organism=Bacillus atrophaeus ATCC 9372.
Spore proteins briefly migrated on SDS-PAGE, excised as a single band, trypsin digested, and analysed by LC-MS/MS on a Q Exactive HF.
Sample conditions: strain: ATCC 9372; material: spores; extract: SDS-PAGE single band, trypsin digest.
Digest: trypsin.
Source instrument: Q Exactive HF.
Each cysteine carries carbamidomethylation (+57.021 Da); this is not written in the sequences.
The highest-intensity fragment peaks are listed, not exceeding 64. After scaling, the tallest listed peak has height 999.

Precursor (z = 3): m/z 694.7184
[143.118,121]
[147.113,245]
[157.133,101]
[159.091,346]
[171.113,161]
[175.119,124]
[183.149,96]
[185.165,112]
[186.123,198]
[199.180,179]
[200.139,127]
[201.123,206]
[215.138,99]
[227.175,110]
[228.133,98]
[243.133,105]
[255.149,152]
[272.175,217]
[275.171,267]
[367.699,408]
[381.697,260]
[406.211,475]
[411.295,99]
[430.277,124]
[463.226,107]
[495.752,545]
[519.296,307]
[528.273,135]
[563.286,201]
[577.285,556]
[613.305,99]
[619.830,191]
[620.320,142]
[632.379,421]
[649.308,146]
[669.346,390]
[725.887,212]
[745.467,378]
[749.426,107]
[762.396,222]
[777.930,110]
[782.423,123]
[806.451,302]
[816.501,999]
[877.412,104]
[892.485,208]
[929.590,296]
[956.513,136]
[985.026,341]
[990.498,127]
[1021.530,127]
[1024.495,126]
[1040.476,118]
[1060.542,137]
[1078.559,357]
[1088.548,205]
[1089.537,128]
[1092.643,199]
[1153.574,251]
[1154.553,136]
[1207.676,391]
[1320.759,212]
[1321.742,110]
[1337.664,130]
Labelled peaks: y1+ = 147.113; y3+ = 275.171; y4+ = 406.211; y5+ = 519.296; y6+ = 632.379; y7+ = 745.467; y8+ = 816.501; y9+ = 929.590; y10+ = 1092.643; y11+ = 1207.676; y12+ = 1320.759; y14++ = 777.930; y16++ = 892.485; y17++ = 956.513; y18++ = 985.026; b2+ = 171.113; b5+ = 528.273; b7+ = 762.396; b7++ = 381.697; b9+ = 990.498; b9++ = 495.752; b10+ = 1153.574; b10++ = 577.285; b12+ = 1337.664; b12++ = 669.346; b13++ = 725.887; b14++ = 782.423; y2-H2O+ = 200.139; y2-NH3+ = 201.123; a2+ = 143.118; internal-GK = 186.123; internal-IL-CO = 199.180; internal-IL = 227.175; internal-IAIL = 411.295
Likeliest peptide: LGKDNPHLDYIAILIMGAK
Confidence in the match: confident, 99%
Modified residues: none
Formula: C95H156N24O26S
Protein: Ribonuclease (BATR1942_07150, A0ABM5LWV3)
Protein positions: 240-258
Species: Bacillus atrophaeus